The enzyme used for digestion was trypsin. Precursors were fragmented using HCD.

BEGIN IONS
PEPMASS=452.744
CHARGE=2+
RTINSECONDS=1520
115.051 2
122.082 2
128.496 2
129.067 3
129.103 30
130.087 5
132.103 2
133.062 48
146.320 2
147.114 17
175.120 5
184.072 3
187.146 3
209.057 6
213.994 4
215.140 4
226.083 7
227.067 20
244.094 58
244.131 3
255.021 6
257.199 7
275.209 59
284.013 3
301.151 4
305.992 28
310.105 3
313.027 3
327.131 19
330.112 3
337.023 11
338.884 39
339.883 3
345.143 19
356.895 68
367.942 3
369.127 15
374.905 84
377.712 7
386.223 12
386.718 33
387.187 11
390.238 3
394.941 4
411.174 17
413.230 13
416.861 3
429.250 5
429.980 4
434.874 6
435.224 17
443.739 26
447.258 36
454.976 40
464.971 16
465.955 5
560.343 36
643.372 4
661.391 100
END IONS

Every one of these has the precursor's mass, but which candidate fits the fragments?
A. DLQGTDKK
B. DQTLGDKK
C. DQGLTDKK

B, DQTLGDKK. Ion matches (b and y): 3 for A, 8 for B and 5 for C.

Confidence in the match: very strong, 99%
Explained peaks: 661.391 y6, 275.209 y2, 244.094 b2, 447.258 y4, 560.343 y5, 386.718 y7-17^2+, 129.103 y1-18, 443.739 parent-18^2+, 227.067 b2-17, 327.131 b3-18, 345.143 b3, 147.114 y1, 386.223 y7-18^2+, 387.187 int(TLGD), 226.083 b2-18, 257.199 y2-18, 130.087 y1-17, 429.250 y4-18, 215.140 int(TL), 301.151 int(GDK), 244.131 int(DK), 390.238 y3, 187.146 int(TL-28)